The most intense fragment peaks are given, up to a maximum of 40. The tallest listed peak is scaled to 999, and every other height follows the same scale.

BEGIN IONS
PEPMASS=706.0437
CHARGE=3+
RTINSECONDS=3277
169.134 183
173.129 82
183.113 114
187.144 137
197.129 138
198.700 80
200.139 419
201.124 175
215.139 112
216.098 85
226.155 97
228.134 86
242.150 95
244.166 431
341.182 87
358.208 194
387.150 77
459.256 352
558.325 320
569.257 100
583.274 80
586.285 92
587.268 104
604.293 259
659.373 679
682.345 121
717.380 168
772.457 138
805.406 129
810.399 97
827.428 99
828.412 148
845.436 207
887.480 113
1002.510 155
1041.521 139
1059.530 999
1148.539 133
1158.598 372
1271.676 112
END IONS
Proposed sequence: LTSSTNIQIVGDDLTVTNPK
Conf.: confident
Modified residues: none | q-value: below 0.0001 | Residues whose order the peaks leave open: L1-T2, S3-N6, P19-K20
Peak assignments:
mz,ion
173.129,int TV-CO
183.113,int TV-H2O
187.144,a2
197.129,b2-H2O
200.139,int NI-CO
201.124,int TV
215.139,b2
216.098,int TN
226.155,y2-H2O
228.134,int NI
242.150,int IQ
244.166,y2
341.182,y3-NH3
358.208,y3
387.150,int VGDD
459.256,y4
558.325,y5
586.285,b6-H2O
587.268,b6-NH3
604.293,b6
659.373,y6
717.380,b7
772.457,y7
827.428,b8-H2O
828.412,b8-NH3
845.436,b8
887.480,y8
1002.510,y9
1041.521,y10-H2O
1059.530,y10
1158.598,y11
1271.676,y12

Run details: The material is from Schistosoma mansoni. Conditions of this sample: material: esophageal fragment; time: adult, 45 days after mouse infection. Proteins were subjected to digestion with trypsin.